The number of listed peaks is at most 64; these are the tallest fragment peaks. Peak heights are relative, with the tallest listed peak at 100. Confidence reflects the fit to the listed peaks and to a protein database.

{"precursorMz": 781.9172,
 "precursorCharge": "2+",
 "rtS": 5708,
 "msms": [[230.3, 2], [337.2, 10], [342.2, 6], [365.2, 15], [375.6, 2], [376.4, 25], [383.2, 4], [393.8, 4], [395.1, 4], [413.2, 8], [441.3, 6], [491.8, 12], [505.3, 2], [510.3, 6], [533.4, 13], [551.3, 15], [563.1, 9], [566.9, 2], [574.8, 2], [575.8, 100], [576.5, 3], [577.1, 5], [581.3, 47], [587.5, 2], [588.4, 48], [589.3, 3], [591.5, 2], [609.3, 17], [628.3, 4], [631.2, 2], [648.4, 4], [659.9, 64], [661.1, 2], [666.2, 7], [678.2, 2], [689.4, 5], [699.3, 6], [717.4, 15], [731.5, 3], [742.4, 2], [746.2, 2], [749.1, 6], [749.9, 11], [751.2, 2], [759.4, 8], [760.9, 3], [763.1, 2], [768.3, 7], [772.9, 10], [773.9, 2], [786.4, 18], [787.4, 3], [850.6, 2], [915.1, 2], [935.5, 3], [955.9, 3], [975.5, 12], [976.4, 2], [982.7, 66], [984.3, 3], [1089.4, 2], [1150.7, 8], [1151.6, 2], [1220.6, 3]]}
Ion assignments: {"376.4": "y1 +K(tmt)", "588.4": "y3 +PD", "689.4": "y4 +T", "786.4": "y5 +P", "982.7": "y7 +PV", "491.8": "y7(2+)", "1150.7": "y9 +PA", "575.8": "y9(2+)", "659.9": "y11(2+) +PA", "717.4": "y12(2+) +D", "342.2": "b3 +(ac)-SDP", "413.2": "b4 +A", "510.3": "b5 +P", "581.3": "b6 +A", "975.5": "b10", "395.1": "b4-H2O", "759.4": "b8-H2O", "772.9": "p-H2O(2+)", "589.3": "y3 13C", "787.4": "y5 13C", "976.4": "b10 13C", "1151.6": "y9 13C"}
Candidate sequences:
1) (ac)-SDPAPAPVPTPDK(tmt)	very high
Calculated monoisotopic mass: 1561.8191 Da; Error: +0.5 ppm; Matched intensity: 70%; Backbone bonds with an ion: 10 of 12; Protein: glutamine--tRNA ligase (PAPYR_2615, A0ABQ8URK0); Residues: 2-14; Taxon: Paratrimastix pyriformis

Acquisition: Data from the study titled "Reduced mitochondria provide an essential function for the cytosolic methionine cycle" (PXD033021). The sample was prepared from Paratrimastix pyriformis. Proteins were proteolysed with trypsin. The spectra come from Orbitrap Fusion, and fragmentation was by CID. Fragments were measured at unit resolution, so match them within 0.5 m/z.